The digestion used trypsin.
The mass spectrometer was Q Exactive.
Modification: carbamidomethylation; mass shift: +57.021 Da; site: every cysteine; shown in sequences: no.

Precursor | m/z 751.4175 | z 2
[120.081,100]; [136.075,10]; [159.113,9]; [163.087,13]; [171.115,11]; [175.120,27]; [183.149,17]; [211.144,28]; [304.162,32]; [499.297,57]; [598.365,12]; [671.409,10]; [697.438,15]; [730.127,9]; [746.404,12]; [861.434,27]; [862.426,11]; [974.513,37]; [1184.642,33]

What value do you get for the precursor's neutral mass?
It comes to 1500.820 Da, via (m/z − 1.00728) × 2.

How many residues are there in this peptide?
It has 13 residues.

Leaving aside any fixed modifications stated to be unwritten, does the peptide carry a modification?
No modification to report.

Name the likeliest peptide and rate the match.
GLFPLIDTLLDER (confidence 0.99)

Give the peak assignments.
175.120 y(1)+ | 304.162 y(2)+ | 746.404 y(6)+ | 861.434 y(7)+ | 974.513 y(8)+ | 1184.642 y(10)+ | 171.115 b(2)+ | 183.149 PL-CO internal | 211.144 PL internal | 120.081 F immonium